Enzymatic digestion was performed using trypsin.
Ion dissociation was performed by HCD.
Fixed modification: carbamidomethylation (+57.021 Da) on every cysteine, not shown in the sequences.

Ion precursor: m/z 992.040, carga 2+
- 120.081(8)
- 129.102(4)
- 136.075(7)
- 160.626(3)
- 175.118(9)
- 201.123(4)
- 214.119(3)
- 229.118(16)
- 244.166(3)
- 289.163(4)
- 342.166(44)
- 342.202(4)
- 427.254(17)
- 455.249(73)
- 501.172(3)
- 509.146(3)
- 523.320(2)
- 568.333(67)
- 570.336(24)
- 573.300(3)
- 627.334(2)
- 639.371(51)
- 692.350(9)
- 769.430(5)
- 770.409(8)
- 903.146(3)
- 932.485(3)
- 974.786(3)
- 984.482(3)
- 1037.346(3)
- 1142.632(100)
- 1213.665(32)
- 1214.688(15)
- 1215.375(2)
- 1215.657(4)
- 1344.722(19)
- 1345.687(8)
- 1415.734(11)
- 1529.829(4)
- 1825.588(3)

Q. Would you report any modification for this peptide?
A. Yes (acetylation on the N-terminus).

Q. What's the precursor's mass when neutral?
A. 1982.065 Da. Working: subtract the proton mass 1.00728 from the m/z, then multiply by 2.

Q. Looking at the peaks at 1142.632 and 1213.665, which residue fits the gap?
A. Delta = 71.033; match: alanine (A) (residue mass 71.037).

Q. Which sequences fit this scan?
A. (ac)-ALDILAMAPLYQAPAINR, 99%

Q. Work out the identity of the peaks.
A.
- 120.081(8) [?]
- 129.102(4) [?]
- 136.075(7) [Imm-Y]
- 160.626(3) [?]
- 175.118(9) [y1]
- 201.123(4) [internal LD-CO]
- 214.119(3) [?]
- 229.118(16) [internal LD]
- 244.166(3) [?]
- 289.163(4) [y2]
- 342.166(44) [b3]
- 342.202(4) [internal LDI]
- 427.254(17) [a4]
- 455.249(73) [b4]
- 501.172(3) [?]
- 509.146(3) [?]
- 523.320(2) [?]
- 568.333(67) [b5]
- 570.336(24) [y5]
- 573.300(3) [internal PLYQA]
- 627.334(2) [?]
- 639.371(51) [b6]
- 692.350(9) [?]
- 769.430(5) [y7]
- 770.409(8) [b7]
- 903.146(3) [?]
- 932.485(3) [y8]
- 974.786(3) [?]
- 984.482(3) [?]
- 1037.346(3) [?]
- 1142.632(100) [y10]
- 1213.665(32) [y11]
- 1214.688(15) [?]
- 1215.375(2) [?]
- 1215.657(4) [?]
- 1344.722(19) [y12]
- 1345.687(8) [?]
- 1415.734(11) [y13]
- 1529.829(4) [?]
- 1825.588(3) [?]

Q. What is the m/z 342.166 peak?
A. mz=342.166; ion=b3; description=the first 3 residues (ALD), charge 1+